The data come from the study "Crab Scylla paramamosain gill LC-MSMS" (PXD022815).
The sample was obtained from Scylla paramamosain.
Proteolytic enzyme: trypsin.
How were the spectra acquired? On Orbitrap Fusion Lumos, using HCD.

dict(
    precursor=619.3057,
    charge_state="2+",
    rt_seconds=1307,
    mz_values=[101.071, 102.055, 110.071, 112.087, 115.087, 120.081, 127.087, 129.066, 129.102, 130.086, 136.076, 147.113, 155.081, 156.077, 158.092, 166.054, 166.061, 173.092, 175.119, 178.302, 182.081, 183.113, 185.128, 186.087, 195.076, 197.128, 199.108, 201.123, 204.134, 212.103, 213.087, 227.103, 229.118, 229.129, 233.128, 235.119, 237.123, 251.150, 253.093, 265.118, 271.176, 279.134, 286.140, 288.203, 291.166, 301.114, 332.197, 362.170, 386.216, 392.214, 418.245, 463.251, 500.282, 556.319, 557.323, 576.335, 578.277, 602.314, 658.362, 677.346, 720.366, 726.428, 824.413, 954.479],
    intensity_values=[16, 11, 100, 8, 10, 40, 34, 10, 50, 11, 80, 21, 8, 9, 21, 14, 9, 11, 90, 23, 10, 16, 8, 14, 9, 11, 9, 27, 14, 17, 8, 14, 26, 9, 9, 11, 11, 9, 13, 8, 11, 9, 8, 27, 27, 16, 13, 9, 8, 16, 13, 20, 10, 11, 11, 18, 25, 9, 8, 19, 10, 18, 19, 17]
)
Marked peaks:
147.113	y1
204.134	y2
291.166	y3
392.214	y4
463.251	y5
578.277	y6
677.346	y7
824.413	y8
229.118	b2
286.140	b3
129.102	y1-H2O
130.086	y1-NH3
201.123	a2
301.114	internal DGQ
362.170	internal FVD
101.071	immonium Q
120.081	immonium F
Interpretation: IDGQFVDATSGK, confident
Modifications: none
Chemical formula: C53H84N14O20
Theoretical neutral mass: 1236.5986 Da
Backbone bonds with an ion: 10 of 11
Protein match: formyltetrahydrofolate dehydrogenase (O3P69_018098, A0AAW0THQ8)
Position in protein: 477-488
Measured neutral mass: 1236.597 Da
Termini: one end was not made by the enzyme
Order not shown by the fragments: I1-D2